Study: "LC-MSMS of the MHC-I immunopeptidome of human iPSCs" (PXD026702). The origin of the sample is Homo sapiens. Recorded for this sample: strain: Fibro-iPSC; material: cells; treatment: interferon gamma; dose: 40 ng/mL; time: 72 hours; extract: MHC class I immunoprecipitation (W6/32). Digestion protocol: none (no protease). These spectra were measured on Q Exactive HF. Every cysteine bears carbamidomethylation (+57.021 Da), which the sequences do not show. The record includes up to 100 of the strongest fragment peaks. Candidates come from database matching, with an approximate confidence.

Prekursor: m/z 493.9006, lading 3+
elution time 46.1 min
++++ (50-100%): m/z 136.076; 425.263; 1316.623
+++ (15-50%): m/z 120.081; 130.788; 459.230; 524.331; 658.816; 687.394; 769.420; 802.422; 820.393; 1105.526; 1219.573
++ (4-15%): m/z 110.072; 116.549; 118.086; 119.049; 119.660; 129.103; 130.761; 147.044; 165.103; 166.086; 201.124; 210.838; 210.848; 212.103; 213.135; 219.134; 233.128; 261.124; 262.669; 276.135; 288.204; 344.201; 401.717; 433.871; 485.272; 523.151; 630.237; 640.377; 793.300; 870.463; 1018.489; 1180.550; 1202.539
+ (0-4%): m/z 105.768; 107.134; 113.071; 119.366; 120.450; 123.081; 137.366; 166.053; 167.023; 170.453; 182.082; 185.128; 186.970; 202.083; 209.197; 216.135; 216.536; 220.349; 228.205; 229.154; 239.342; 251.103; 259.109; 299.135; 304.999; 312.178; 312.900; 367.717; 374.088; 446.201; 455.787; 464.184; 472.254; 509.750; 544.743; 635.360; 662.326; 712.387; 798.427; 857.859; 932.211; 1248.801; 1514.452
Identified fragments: 288.204 (y2 +RI), 425.263 (y3 +H), 213.135 (y3^2), 524.331 (y4 +V), 262.669 (y4^2), 687.394 (y5 +Y), 344.201 (y5^2), 802.422 (y6 +D), 401.717 (y6^2), 1018.489 (y8 +SE), 509.750 (y8^2), 1105.526 (y9 +S), 1219.573 (y10 +N), 1316.623 (y11 +P), 658.816 (y11^2), 261.124 (b2 +YP), 793.300 (b7), 1202.539 (y10-NH3), 233.128 (a2), 202.083 (int NS), 212.103 (int PN), 299.135 (int PNS), 630.237 (int PNSSED), 110.072 (imm. H), 136.076 (imm. Y)
Best hit: YPNSSEDYVHRI - high
Modified residues: none
Precursor error: +0.7 ppm
Matched intensity: 59%
Cleavages seen: 9 of 11
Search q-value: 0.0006
Protein: Probable ATP-dependent RNA helicase DDX17 (DDX17, Q92841)
Location: 495-506
Taxon: Homo sapiens